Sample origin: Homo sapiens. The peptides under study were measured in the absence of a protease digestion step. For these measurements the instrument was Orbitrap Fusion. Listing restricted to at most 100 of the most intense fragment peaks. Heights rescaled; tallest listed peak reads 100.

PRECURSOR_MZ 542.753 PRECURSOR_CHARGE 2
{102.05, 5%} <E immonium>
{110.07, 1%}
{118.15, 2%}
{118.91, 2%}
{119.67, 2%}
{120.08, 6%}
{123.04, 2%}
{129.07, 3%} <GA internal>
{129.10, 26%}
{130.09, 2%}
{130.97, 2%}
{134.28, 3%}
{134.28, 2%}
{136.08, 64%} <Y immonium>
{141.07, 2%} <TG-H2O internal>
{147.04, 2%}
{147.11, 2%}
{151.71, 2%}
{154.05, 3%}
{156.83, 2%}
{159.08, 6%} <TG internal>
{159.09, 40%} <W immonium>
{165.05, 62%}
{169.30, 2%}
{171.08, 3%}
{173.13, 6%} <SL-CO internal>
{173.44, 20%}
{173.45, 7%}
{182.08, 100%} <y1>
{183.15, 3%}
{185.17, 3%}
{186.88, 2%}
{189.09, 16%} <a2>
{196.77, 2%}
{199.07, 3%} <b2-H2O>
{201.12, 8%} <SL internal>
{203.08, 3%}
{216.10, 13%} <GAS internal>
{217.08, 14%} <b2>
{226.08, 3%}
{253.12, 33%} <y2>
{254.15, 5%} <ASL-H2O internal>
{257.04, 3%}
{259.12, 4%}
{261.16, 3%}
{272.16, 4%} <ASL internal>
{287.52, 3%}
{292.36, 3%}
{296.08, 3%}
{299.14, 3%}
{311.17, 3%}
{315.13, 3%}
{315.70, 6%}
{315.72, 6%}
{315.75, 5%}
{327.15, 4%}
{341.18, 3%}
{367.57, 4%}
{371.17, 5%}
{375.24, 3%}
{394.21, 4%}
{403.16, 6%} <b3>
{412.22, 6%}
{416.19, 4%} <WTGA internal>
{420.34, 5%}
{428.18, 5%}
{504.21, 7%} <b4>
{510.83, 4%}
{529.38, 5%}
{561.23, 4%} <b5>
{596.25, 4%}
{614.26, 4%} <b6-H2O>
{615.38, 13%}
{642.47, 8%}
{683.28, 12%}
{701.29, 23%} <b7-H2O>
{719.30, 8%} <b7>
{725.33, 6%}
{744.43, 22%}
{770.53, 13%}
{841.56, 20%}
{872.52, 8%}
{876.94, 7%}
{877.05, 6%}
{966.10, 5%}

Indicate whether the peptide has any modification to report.
None.

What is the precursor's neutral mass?
Result 1083.491 Da; calc: (m/z − 1.00728) × 2.

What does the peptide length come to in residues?
Residues: 10.

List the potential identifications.
SEWTGASLAY
Match confidence: near certain

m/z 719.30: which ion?
Identity of m/z 719.30: b7 - the first 7 residues (SEWTGAS), charge 1+.

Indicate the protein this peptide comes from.
Guanine nucleotide-binding protein-like 3 (GNL3, Q9BVP2), residues 392 to 401.

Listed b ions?
b2, b3, b4, b5 and b7.

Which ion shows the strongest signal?
The ion observed at m/z 182.08 is y1. It represents the last residue (Y), charge 1+.